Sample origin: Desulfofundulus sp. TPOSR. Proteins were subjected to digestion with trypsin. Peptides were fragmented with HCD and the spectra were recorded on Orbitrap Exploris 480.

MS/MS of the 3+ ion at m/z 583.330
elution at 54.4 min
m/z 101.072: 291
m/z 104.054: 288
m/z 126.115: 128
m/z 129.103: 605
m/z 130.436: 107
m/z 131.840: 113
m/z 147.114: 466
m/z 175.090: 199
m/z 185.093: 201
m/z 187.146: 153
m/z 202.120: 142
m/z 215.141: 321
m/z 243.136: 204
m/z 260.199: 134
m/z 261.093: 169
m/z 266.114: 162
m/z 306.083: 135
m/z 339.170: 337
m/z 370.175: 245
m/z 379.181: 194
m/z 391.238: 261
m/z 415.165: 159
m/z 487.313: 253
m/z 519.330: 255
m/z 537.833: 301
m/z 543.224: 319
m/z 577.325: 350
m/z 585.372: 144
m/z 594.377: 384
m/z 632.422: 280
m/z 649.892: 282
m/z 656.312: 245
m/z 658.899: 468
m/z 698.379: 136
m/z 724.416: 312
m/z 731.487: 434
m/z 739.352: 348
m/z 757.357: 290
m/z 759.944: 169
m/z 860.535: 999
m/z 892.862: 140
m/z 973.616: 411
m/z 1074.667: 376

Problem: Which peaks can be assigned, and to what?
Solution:
* 147.114 = y1 +K
* 260.199 = y2 +L
* 391.238 = y3 +M
* 519.330 = y4 +K
* 632.422 = y5 +L
* 731.487 = y6 +V
* 860.535 = y7 +E
* 973.616 = y8 +I
* 487.313 = y8 2+
* 1074.667 = y9 +T
* 537.833 = y9 2+
* 594.377 = y10 2+ +L
* 658.899 = y11 2+ +E
* 724.416 = y12 2+ +M
* 759.944 = y13 2+ +A
* 129.103 = y1-H2O
* 585.372 = y10-H2O 2+
* 649.892 = y11-H2O 2+
* 415.165 = b4-NH3
* 543.224 = b5-H2O
* 656.312 = b6-H2O
* 757.357 = b7-H2O
* 101.072 = a1
* 202.120 = a2
* 577.325 = precursor-H2O 3+
* 187.146 = internal LT-CO
* 215.141 = internal LT
* 243.136 = internal EL
* 261.093 = internal ME
* 104.054 = imm(M)

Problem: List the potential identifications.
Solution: QTAMELTIEVLKMLK
Chance of being right: 99%

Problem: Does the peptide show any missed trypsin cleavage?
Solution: 1, after K12.

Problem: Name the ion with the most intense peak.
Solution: You are looking at y7 at m/z 860.535, which corresponds to the last 7 residues (EVLKMLK), charge 1+.